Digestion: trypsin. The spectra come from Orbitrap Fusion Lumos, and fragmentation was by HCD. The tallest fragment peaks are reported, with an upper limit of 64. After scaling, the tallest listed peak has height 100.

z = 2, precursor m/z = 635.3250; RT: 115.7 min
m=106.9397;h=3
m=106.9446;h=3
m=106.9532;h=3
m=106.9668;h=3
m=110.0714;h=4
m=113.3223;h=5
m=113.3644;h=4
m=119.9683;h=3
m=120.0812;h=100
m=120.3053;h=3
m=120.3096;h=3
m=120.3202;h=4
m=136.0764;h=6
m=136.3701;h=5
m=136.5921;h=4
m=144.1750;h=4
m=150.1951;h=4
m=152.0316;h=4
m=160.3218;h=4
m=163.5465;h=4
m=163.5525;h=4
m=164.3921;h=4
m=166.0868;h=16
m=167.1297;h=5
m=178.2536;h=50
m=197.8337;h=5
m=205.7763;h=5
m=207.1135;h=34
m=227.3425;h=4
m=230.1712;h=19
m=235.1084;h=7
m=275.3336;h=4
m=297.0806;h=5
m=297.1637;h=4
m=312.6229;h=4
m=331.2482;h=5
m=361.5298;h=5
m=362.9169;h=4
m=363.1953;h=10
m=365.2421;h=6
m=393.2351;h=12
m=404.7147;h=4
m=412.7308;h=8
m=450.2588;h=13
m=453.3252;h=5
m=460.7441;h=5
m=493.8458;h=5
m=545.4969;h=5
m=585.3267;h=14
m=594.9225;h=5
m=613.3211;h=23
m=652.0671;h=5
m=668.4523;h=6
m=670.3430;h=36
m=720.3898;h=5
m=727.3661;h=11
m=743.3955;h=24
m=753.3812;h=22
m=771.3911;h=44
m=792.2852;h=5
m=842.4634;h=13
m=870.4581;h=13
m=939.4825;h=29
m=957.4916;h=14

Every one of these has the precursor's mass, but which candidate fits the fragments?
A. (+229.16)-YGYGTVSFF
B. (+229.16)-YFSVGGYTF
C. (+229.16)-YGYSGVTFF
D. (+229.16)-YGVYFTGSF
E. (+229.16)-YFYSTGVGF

Result: A, (+229.16)-YGYGTVSFF.

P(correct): 99%
Annotation:
immonium F: 120.0812
b5: 771.3911
b4: 670.3430
int. SF-CO: 207.1135
b7-H2O: 939.4825
a5: 743.3955
b3: 613.3211
b5-H2O: 753.3812
whole tag: 230.1712
y1: 166.0868
a3: 585.3267
b7: 957.4916
b2: 450.2588
b6: 870.4581
a6: 842.4634
b1: 393.2351
int. SF: 235.1084
a1: 365.2421
immonium Y: 136.0764